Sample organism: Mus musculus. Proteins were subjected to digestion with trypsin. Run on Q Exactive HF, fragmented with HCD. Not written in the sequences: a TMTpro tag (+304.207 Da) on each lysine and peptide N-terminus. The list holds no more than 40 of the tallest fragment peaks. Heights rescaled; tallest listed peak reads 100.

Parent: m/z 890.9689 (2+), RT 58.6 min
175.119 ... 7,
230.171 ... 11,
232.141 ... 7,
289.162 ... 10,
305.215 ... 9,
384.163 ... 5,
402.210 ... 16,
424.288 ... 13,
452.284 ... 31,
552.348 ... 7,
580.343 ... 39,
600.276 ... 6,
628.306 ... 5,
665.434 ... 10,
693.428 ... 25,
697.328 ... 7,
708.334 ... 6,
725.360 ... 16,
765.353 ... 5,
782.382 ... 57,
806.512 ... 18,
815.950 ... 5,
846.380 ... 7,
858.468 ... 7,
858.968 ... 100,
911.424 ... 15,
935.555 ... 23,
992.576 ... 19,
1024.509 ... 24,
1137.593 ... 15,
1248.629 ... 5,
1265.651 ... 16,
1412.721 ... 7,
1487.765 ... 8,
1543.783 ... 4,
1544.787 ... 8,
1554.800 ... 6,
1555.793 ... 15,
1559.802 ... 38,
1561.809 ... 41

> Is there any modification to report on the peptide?
Yes, as follows: oxidation on M11.

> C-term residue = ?
Arginine, R.

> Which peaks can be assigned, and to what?
175.12 y1, 232.14 y2, 846.38 y8, 452.28 b1, 580.34 b2, 693.43 b3, 806.51 b4, 935.56 b5, 992.58 b6, 402.21 y4-CH4SO, 628.31 y6-CH4SO, 725.36 y7-CH4SO, 782.38 y8-CH4SO, 911.42 y9-CH4SO, 1024.51 y10-CH4SO, 1137.59 y11-CH4SO, 1265.65 y12-CH4SO, 424.29 a1, 552.35 a2, 665.43 a3, 858.97 prec-CH4SO++, 305.22 tag ion

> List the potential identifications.
FQILEGPPESM[Oxidation]GR
Posterior probability: 99%

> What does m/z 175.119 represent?
The m/z 175.119 peak is y1, meaning the last residue (R), charge 1+.